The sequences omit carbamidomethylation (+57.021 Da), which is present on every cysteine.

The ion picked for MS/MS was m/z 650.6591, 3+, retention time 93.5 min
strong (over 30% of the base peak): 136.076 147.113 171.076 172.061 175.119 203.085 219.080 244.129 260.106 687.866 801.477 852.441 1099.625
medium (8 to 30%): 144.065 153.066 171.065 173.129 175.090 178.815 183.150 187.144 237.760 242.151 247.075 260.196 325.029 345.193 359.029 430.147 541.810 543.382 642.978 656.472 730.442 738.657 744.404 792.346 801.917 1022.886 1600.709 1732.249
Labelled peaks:
147.113  y1+
260.196  y2+
187.144  y3++
543.382  y5+
656.472  y6+
687.866  y12++
744.404  y13++
801.917  y14++
852.441  y15++
247.075  b2+
219.080  a2+
136.076  Imm-Y
Interpretation: DMTDISHSYEDLGLLLK (confidence 0.99)
PTMs: none
Precursor mass error: +5.3 ppm
Cleavages seen: 9 of 16
Source protein: Dystonin (Dst, Q91ZU6)
Residues: 4417-4433
Precursor neutral mass: 1948.955 Da
Residues the ladder does not order: D1-M2, S6-D11, G13-L14

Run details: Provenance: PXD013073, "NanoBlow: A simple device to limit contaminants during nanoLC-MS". Species of origin: Mus musculus. Recorded for this sample: material: brain tryptic digest; dose: 100 ng peptide injected. The proteins were cleaved with trypsin. Instrument: Q Exactive; fragmentation: HCD.